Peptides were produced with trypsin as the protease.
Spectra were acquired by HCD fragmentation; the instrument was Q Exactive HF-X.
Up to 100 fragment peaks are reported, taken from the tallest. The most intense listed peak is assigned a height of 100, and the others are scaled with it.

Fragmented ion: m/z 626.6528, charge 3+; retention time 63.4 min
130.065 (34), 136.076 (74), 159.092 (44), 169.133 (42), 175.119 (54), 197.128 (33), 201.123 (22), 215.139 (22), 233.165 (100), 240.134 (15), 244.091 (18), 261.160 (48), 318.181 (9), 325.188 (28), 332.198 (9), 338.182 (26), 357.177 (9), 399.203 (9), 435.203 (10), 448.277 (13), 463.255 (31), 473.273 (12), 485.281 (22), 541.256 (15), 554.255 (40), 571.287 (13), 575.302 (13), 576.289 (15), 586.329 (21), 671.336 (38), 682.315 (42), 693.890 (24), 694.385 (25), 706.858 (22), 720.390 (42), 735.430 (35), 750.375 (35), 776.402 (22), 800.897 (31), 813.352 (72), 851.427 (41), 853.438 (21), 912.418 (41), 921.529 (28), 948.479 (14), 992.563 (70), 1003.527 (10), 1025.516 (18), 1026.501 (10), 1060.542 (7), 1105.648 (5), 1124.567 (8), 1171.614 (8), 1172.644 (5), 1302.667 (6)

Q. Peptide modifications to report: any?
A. No, nothing to report.

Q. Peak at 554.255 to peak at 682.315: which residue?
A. The gap amounts to 128.060; the matching residue is glutamine (Q) at residue mass 128.059.

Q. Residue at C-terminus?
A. R, arginine.

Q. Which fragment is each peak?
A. 175.119 is y1, 338.182 is y2, 554.255 is y4, 682.315 is y5, 813.352 is y6, 912.418 is y7, 1025.516 is y8, 1124.567 is y9, 853.438 is b9, 240.134 is int(AAP), 325.188 is int(PVQ), 541.256 is int(PVQSE), 136.076 is imm(Y)

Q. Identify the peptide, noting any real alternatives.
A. AAAPVQSEVLVMQSEYR (prob. 99%)
Likely also present: FLASVSTVLTSK [z=2] - 261.160 is b2, 332.198 is b3, 448.277 is y4, 992.563 is y10, 1105.648 is y11